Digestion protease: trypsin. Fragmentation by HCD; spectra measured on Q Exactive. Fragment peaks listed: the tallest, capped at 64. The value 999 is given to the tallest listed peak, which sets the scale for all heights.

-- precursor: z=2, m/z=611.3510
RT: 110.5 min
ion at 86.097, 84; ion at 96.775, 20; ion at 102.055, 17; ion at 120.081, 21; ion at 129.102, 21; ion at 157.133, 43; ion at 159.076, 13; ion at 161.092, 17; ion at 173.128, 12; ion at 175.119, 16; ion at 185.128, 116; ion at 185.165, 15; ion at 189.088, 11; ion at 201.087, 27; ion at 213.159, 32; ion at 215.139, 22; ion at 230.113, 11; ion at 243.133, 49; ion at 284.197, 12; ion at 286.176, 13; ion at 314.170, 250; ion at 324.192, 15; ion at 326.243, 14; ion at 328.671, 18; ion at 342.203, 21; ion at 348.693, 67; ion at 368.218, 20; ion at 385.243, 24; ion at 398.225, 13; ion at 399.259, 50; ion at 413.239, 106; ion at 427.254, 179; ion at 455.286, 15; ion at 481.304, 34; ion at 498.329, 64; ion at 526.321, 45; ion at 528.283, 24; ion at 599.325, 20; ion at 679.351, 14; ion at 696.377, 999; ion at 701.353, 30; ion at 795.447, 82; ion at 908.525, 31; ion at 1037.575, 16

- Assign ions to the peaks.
  175.119 y1, 528.283 y6, 599.325 y7, 696.377 y8, 348.693 y8^2+, 795.447 y9, 398.225 y9^2+, 908.525 y10, 1037.575 y11, 185.128 b2, 314.170 b3, 427.254 b4, 526.321 b5, 679.351 y8-17, 157.133 a2, 286.176 a3, 399.259 a4, 498.329 a5, 185.165 int LV-28, 201.087 int AE, 213.159 int LV, 215.139 int EL-28, 243.133 int EL, 324.192 int ELV-18, 342.203 int ELV, 413.239 int AELV, 86.097 imm L/I, 102.055 imm E

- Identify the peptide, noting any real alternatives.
  LAELVPAGGAPAR [0.99]

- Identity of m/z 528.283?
  m/z: 528.283 | Ion: y6 | Description: the last 6 residues (GGAPAR), charge 1+

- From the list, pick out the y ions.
  y1, y6, y7, y8, y9, y10 and y11.